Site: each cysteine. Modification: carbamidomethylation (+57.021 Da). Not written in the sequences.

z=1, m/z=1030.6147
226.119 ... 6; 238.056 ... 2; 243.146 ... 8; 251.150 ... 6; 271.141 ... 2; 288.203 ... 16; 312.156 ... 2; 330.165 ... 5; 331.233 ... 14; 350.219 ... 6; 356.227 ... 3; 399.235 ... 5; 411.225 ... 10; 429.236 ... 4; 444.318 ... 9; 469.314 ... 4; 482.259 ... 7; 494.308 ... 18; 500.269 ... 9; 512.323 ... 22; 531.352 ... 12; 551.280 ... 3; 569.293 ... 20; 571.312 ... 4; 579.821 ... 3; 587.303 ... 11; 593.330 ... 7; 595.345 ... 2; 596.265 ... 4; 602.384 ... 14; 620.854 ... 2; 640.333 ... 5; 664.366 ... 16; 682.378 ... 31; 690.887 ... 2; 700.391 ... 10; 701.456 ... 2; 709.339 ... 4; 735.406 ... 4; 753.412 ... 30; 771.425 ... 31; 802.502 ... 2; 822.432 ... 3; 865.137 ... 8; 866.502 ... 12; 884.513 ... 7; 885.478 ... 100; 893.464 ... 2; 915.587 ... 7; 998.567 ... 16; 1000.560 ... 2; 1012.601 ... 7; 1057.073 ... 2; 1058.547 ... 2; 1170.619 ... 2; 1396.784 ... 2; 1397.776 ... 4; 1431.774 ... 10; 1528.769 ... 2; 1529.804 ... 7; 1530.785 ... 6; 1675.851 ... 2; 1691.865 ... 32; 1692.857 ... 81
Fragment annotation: 330.165 is b(3)+, 331.233 is y(3)+, 429.236 is b(4)+, 444.318 is y(4)+, 482.259 is b(5)-H2O+, 500.269 is b(5)+, 531.352 is y(5)+, 569.293 is b(6)-H2O+, 587.303 is b(6)+, 602.384 is y(6)+, 682.378 is b(7)-H2O+, 700.391 is b(7)+, 701.456 is y(7)+, 753.412 is b(8)-H2O+, 771.425 is b(8)+, 802.502 is y(8)+, 866.502 is b(9)-H2O+, 884.513 is b(9)+, 915.587 is y(9)+, 1012.601 is p-H2O+
First choice: DLTVASIALK
Confidence in the match: high, 99%
Modifications: none
Precursor error: +0.4 ppm
Bonds covered: 9 of 9
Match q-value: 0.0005
Protein match: Bifunctional purine biosynthesis protein ATIC (NEMVEDRAFT_v1g170139, A7SFU6)
Location: 420-429
Species: Nematostella vectensis
Order not shown by the fragments: none

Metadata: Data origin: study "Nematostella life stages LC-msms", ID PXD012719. Origin (species): Nematostella vectensis. For digestion, trypsin was used. Instrument: Q Exactive. These are deconvoluted peaks, so an ion of higher charge, the precursor included, can appear at its 1+ m/z.